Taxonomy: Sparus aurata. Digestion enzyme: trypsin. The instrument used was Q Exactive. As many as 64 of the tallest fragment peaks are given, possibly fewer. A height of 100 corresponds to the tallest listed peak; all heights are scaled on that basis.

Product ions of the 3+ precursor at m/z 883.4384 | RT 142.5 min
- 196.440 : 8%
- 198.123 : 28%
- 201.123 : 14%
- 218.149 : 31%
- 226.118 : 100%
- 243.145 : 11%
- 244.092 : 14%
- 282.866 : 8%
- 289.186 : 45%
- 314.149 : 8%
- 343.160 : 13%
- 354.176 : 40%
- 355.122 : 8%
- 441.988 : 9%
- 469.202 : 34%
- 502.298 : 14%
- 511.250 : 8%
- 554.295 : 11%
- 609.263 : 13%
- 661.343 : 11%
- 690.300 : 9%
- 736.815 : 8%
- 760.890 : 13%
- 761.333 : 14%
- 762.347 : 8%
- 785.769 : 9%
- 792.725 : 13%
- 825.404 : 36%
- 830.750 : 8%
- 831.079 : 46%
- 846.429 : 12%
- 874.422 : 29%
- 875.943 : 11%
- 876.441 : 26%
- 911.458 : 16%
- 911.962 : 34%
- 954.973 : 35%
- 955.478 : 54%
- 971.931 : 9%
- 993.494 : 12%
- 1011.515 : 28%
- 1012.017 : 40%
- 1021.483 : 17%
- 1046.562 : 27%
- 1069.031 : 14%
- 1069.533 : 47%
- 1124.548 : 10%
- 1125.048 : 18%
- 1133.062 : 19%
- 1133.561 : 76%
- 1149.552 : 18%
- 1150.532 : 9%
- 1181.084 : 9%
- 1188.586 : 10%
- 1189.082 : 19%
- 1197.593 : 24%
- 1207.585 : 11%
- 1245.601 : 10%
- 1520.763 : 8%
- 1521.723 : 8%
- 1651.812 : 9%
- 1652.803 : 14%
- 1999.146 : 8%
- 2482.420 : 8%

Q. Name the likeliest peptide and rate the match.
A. ASPQQDLSAVMAEIREQYENVAAK
ID confidence: 99%

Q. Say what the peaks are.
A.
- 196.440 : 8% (?)
- 198.123 : 28% (?)
- 201.123 : 14% (y2-NH3)
- 218.149 : 31% (y2)
- 226.118 : 100% (?)
- 243.145 : 11% (?)
- 244.092 : 14% (?)
- 282.866 : 8% (?)
- 289.186 : 45% (y3)
- 314.149 : 8% (?)
- 343.160 : 13% (internal ENV)
- 354.176 : 40% (internal PQQ)
- 355.122 : 8% (?)
- 441.988 : 9% (?)
- 469.202 : 34% (internal PQQD)
- 502.298 : 14% (y5)
- 511.250 : 8% (?)
- 554.295 : 11% (?)
- 609.263 : 13% (b6-H2O)
- 661.343 : 11% (?)
- 690.300 : 9% (?)
- 736.815 : 8% (?)
- 760.890 : 13% (y13++)
- 761.333 : 14% (?)
- 762.347 : 8% (?)
- 785.769 : 9% (?)
- 792.725 : 13% (?)
- 825.404 : 36% (?)
- 830.750 : 8% (y22+++)
- 831.079 : 46% (?)
- 846.429 : 12% (?)
- 874.422 : 29% (?)
- 875.943 : 11% (y15++)
- 876.441 : 26% (?)
- 911.458 : 16% (y16++)
- 911.962 : 34% (y16++ iso1)
- 954.973 : 35% (y17++)
- 955.478 : 54% (y17++ iso1)
- 971.931 : 9% (?)
- 993.494 : 12% (?)
- 1011.515 : 28% (y18++)
- 1012.017 : 40% (y18++ iso1)
- 1021.483 : 17% (?)
- 1046.562 : 27% (?)
- 1069.031 : 14% (y19++)
- 1069.533 : 47% (?)
- 1124.548 : 10% (y20-NH3++)
- 1125.048 : 18% (y20-NH3++ iso1)
- 1133.062 : 19% (y20++)
- 1133.561 : 76% (?)
- 1149.552 : 18% (?)
- 1150.532 : 9% (?)
- 1181.084 : 9% (?)
- 1188.586 : 10% (y21-NH3++)
- 1189.082 : 19% (y21-NH3++ iso1)
- 1197.593 : 24% (?)
- 1207.585 : 11% (?)
- 1245.601 : 10% (y22++)
- 1520.763 : 8% (y13)
- 1521.723 : 8% (?)
- 1651.812 : 9% (y14)
- 1652.803 : 14% (y14 iso1)
- 1999.146 : 8% (?)
- 2482.420 : 8% (?)